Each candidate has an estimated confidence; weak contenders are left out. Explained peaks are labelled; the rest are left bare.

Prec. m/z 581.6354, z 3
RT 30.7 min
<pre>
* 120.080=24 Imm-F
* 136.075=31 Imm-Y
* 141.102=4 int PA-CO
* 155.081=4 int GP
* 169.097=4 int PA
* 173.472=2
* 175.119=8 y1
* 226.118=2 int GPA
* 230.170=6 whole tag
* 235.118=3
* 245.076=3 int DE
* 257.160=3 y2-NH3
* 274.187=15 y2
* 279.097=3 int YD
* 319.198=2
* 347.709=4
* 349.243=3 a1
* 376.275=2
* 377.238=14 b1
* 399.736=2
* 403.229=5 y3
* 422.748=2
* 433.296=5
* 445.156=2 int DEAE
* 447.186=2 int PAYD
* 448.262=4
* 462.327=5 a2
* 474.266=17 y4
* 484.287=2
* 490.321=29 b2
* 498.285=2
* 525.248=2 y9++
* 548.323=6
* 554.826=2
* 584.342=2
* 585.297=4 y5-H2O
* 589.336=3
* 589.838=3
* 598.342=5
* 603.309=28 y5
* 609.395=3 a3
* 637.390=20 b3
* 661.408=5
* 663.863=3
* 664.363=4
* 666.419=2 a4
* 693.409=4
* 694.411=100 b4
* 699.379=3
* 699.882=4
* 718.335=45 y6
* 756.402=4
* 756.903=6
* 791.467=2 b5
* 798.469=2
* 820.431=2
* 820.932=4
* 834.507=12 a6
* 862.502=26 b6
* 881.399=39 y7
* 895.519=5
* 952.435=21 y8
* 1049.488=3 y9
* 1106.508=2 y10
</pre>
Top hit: [TMT6plex]-FIFGPAYDEAEVR 0.99
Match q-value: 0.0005; Protein's organism: Chaetomium thermophilum; Precursor neutral mass: 1741.884 Da; Order not fixed by the main ion series: none

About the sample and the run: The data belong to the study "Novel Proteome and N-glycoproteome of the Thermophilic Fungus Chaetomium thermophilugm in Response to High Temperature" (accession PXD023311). The origin of the sample is Thermochaetoides thermophila. Sample details: strain: CGMCC 3.17990; material: mycelium; medium: CCM medium; time: 3 days growth; temperature: 30, 50 and 55 °C mixed in one TMT set; fraction: 16. The protease here was trypsin. Fragmentation by HCD; spectra measured on Q Exactive Plus.